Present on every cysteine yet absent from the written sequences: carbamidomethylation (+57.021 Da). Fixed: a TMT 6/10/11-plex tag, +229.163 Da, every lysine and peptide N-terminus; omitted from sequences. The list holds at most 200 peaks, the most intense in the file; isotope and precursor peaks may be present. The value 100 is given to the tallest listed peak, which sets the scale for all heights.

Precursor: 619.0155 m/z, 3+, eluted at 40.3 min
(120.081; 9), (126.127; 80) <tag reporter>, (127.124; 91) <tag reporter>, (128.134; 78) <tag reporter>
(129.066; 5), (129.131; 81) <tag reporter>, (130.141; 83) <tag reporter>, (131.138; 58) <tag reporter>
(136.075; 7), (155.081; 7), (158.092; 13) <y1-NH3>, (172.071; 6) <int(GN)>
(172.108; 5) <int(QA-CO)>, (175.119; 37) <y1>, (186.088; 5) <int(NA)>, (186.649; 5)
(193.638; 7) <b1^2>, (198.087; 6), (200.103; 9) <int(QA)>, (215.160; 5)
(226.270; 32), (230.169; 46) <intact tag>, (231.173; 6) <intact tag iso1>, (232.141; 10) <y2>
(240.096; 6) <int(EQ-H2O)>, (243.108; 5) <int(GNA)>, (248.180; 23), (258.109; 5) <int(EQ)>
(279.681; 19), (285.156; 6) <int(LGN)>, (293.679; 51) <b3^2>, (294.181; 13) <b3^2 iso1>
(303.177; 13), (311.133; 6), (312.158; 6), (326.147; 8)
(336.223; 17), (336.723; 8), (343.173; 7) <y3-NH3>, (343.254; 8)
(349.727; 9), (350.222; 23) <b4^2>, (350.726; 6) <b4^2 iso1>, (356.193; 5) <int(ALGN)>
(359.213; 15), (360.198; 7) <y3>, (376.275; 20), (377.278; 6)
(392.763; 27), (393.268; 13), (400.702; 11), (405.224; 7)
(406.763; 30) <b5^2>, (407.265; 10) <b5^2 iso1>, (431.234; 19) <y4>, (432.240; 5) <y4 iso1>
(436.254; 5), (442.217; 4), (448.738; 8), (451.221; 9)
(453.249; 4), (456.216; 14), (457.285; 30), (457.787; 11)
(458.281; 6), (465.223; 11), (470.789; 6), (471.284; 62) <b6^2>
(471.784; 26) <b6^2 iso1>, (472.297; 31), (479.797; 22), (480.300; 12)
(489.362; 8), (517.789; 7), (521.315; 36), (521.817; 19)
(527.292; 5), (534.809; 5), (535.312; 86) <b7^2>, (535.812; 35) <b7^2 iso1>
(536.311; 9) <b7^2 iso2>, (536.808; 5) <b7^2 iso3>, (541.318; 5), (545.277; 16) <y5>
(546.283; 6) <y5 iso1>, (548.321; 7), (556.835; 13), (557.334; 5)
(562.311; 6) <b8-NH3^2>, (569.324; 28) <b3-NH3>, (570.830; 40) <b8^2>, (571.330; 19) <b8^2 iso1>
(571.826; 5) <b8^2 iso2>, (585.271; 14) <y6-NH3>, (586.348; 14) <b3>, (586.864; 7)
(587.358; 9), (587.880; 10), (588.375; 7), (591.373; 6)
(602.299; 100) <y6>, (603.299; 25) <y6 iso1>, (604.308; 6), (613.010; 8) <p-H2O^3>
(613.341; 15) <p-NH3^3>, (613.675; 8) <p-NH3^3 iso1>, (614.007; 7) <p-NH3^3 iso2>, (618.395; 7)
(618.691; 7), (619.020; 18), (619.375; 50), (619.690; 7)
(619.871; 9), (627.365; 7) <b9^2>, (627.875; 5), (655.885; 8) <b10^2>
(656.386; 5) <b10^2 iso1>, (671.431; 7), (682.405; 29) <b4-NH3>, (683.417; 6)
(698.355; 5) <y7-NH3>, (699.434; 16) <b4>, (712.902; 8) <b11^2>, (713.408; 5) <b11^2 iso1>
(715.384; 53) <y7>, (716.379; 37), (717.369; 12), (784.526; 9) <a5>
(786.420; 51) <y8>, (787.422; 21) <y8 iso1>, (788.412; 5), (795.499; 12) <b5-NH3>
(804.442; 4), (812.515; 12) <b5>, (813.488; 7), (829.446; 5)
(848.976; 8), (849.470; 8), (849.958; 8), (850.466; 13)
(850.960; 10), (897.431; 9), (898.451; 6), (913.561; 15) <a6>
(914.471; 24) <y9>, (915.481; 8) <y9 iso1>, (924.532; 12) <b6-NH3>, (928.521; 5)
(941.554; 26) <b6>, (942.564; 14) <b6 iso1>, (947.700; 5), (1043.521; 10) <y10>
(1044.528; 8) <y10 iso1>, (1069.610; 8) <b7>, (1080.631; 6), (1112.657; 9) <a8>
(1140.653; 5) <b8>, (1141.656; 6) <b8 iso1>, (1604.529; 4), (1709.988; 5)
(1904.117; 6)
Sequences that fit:
  RAELLEQALGNAQGR 0.99
Mods: only the fixed ones
Formula: C75[13C]4H136N25[15N]O25
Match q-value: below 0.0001
From protein: Angiomotin-like protein 2 (AMOTL2, Q9Y2J4)
Protein's organism: Homo sapiens
Precursor neutral mass: 1854.025 Da
Residues the ladder does not order: A2-E3

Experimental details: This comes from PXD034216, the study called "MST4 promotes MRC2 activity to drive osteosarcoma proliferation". The sample is from Homo sapiens. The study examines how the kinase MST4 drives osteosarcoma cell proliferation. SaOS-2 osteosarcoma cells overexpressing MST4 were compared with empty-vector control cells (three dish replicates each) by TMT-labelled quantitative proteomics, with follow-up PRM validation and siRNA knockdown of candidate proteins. Recorded for this sample: strain: SaOS-2; material: osteosarcoma cells; tmt mix: MST4 overexpression and empty vector control, three replicates each. Peptides were generated by digestion with trypsin. Peptides were fragmented with HCD and the spectra were recorded on Orbitrap Fusion.